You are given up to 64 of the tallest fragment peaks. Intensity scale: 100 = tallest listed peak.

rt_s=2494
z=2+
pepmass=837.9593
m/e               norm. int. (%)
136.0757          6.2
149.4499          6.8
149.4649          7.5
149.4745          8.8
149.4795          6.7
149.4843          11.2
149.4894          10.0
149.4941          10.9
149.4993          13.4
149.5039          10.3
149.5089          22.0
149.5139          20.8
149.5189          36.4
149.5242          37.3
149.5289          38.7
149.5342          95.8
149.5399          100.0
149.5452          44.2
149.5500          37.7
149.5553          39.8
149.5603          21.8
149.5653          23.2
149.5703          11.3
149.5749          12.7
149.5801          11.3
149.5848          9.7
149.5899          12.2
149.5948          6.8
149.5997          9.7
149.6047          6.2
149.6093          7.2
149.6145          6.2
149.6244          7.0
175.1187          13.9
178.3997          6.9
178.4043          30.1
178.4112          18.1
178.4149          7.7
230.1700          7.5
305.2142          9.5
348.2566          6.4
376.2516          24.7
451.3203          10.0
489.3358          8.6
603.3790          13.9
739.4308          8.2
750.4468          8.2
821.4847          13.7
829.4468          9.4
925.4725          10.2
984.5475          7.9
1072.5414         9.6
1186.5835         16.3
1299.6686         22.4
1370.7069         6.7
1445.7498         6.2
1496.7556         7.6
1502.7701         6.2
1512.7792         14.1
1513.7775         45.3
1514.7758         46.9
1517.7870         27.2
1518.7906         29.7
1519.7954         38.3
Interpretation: [TMTpro]-ALNFAYTVSTQR, good, 90%
Formula: C69[13C]7H120N18[15N]2O22
Calculated mass: 1673.9062 Da
Explained intensity: 15%
Bonds covered: 7 of 11
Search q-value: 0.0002
Protein: Germinal-center associated nuclear protein (MCM3AP, O60318)
Location: 884-895
Neutral mass: 1673.904 Da
Peak annotations: {"imm. Y": 136.0757, "y1": 175.1187, "whole tag": 305.2142, "a1": 348.2566, "b1": 376.2516, "b2": 489.3358, "b3": 603.3790, "b4": 750.4468, "b5": 821.4847, "precursor-NH3++": 829.4468, "y8": 925.4725, "b6": 984.5475, "y9": 1072.5414, "y10": 1186.5835, "y11": 1299.6686}

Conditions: The biological material was derived from Homo sapiens. enzyme=trypsin. Setup: Orbitrap Fusion Lumos, HCD.